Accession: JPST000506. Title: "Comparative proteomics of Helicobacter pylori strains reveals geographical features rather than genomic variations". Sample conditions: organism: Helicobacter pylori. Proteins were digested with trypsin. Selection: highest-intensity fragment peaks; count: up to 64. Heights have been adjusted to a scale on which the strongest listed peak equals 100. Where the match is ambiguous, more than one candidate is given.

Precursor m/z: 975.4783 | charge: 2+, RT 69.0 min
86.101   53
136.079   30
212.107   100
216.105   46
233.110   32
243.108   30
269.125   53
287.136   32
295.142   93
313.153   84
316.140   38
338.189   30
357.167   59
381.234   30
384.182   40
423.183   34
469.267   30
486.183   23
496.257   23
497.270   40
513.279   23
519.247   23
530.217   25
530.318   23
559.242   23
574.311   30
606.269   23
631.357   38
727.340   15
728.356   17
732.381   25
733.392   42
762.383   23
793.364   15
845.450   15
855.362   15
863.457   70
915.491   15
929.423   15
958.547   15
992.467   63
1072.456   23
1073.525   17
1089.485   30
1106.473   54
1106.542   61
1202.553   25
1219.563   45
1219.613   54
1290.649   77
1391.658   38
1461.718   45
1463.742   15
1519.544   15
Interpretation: IAYPNTALNETMTNQIR [99%]
PTMs: none | Precursor error: -13.1 ppm | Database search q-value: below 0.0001 | Species: Helicobacter pylori | Precursor neutral mass: 1948.942 Da | Residues the ladder does not order: I1-N5, N14-R17
Fragment annotation:
86.101   53 "none"
136.079   30 "none"
212.107   100 "none"
216.105   46 "none"
233.110   32 "none"
243.108   30 "none"
269.125   53 "internal NTA-H2O"
287.136   32 "internal NTA"
295.142   93 "internal PNT-H2O"
313.153   84 "internal PNT"
316.140   38 "none"
338.189   30 "none"
357.167   59 "none"
381.234   30 "none"
384.182   40 "none"
423.183   34 "none"
469.267   30 "none"
486.183   23 "none"
496.257   23 "none"
497.270   40 "internal PNTAL"
513.279   23 "y4-NH3"
519.247   23 "none"
530.217   25 "none"
530.318   23 "y4"
559.242   23 "none"
574.311   30 "none"
606.269   23 "none"
631.357   38 "y5"
727.340   15 "none"
728.356   17 "none"
732.381   25 "none"
733.392   42 "none"
762.383   23 "y6"
793.364   15 "y14-NH3++"
845.450   15 "y7-H2O"
855.362   15 "none"
863.457   70 "y7"
915.491   15 "none"
929.423   15 "none"
958.547   15 "none"
992.467   63 "y8"
1072.456   23 "none"
1073.525   17 "none"
1089.485   30 "y9-NH3"
1106.473   54 "none"
1106.542   61 "y9"
1202.553   25 "y10-NH3"
1219.563   45 "none"
1219.613   54 "y10"
1290.649   77 "y11"
1391.658   38 "y12"
1461.718   45 "none"
1463.742   15 "none"
1519.544   15 "none"